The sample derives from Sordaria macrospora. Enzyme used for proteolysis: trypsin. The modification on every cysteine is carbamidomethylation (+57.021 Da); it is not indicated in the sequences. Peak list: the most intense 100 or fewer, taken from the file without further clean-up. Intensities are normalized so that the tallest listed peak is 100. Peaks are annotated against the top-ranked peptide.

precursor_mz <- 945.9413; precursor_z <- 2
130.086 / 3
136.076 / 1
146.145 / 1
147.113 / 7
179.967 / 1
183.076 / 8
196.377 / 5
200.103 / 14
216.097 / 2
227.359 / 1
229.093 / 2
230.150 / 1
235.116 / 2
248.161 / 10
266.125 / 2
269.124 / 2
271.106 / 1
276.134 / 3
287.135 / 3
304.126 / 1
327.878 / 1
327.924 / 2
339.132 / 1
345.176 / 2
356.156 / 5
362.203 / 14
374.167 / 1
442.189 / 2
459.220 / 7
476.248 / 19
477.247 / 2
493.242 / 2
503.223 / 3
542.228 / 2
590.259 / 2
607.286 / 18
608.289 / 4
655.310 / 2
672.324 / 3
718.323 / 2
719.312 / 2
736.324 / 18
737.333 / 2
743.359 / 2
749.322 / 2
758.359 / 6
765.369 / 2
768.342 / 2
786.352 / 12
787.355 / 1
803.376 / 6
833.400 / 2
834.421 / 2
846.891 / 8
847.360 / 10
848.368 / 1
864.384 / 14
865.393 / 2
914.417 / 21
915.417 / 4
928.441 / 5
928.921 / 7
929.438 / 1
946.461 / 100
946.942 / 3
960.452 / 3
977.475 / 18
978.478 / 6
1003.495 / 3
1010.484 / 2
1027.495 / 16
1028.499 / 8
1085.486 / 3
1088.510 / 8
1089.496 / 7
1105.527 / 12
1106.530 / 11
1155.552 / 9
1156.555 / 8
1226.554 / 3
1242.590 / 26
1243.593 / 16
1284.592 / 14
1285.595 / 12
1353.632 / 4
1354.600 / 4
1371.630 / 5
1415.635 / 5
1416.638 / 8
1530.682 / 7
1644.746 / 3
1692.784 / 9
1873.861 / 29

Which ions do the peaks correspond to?
y1-NH3	130.086
y1	147.113
b2-NH3	183.076
b2	200.103
internal QS	216.097
internal NN	229.093
y2-H2O	230.150
y2	248.161
internal QH	266.125
b3-H2O	269.124
internal FQ	276.134
b3	287.135
y3-NH3	345.176
b4-H2O	356.156
y3	362.203
b4	374.167
y4-NH3	459.220
y4	476.248
y4+i	477.247
b5-H2O	503.223
y5-NH3	590.259
y5	607.286
y5+i	608.289
y6-H2O	718.323
y6	736.324
y6+i	737.333
a7	758.359
b7-H2O	768.342
b7	786.352
b7+i	787.355
y7-NH3	847.360
y7-NH3+i	848.368
y7	864.384
y7+i	865.393
b8	914.417
b8+i	915.417
y8-NH3	960.452
y8	977.475
y8+i	978.478
b9	1027.495
b9+i	1028.499
y9-NH3	1088.510
y9	1105.527
y9+i	1106.530
b10	1155.552
b10+i	1156.555
y10	1242.590
y10+i	1243.593
b11	1284.592
b11+i	1285.595
y11-NH3	1353.632
b12	1415.635
b12+i	1416.638

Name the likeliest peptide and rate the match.
AQSSFQHQLQEMNNTK 99%

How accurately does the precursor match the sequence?
Referenced to the computed m/z of 945.9418, the error is -0.5 ppm.

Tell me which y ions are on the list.
y1, y2, y3, y4, y5, y6, y7, y8, y9 and y10.

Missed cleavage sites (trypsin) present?
The peptide contains none.